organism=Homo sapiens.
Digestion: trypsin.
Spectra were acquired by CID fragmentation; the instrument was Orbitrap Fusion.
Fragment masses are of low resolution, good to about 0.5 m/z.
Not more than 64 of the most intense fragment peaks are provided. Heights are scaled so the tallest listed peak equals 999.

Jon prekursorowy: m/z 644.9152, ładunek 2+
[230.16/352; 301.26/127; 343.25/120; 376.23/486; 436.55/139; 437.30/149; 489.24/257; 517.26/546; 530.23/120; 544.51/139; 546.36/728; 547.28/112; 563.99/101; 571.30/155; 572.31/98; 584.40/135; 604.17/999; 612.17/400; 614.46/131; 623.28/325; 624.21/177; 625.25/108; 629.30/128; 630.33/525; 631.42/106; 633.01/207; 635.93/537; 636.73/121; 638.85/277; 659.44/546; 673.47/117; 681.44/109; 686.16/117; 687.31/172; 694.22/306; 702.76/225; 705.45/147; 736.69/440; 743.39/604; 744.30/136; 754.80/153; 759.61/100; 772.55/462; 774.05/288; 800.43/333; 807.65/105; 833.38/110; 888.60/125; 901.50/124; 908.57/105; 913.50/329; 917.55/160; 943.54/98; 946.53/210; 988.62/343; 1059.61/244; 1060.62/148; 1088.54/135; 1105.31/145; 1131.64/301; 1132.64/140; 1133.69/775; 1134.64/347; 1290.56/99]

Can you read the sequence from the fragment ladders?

Since the precursor at m/z 644.9152 has charge 2+, its neutral mass is 1287.816 Da.

y series from the C-terminal end, starting value H2O + H+ (19.018):
y1 376.23: +357.21 = K(+229.16)
y3 546.36: +170.13 = a gap (could be A + V, or G + L/I, in either order)
y4 659.44: +113.08 = L/I
y5 772.55: +113.11 = L/I
y6 901.50: +128.95 = E
y7 988.62: +87.12 = S
From the end of the y ladder to the whole peptide (MH+): 300.20 = A with the terminal +229.16

b ladder, read from the N-terminal end, beginning with a proton (1.007):
b1 301.26: +300.25 = A with the terminal +229.16
b3 517.26: +216.00 = a gap (could be D + T, or E + S, in either order)
b4 630.33: +113.07 = L/I
b5 743.39: +113.06 = L/I
b6 800.43: +57.04 = G
b7 913.50: +113.07 = L/I
Subtract the last b ion from the whole peptide (MH+, less water): 357.31 = K(+229.16)

The peptide [TMT6plex]-ASEILGLK[TMT6plex] is the match, with a theoretical mass of 1287.817 Da. These steps cannot tell L from I.

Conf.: very strong, 99%
Ion assignments: 376.23 (y1+) | 546.36 (y3+) | 659.44 (y4+) | 772.55 (y5+) | 901.50 (y6+) | 988.62 (y7+) | 301.26 (b1+) | 517.26 (b3+) | 630.33 (b4+) | 743.39 (b5+) | 800.43 (b6+) | 913.50 (b7+) | 489.24 (a3+ or y2+) | 635.93 (p-H2O++) | 547.28 (y3+ 13C) | 631.42 (b4+ 13C) | 744.30 (b5+ 13C)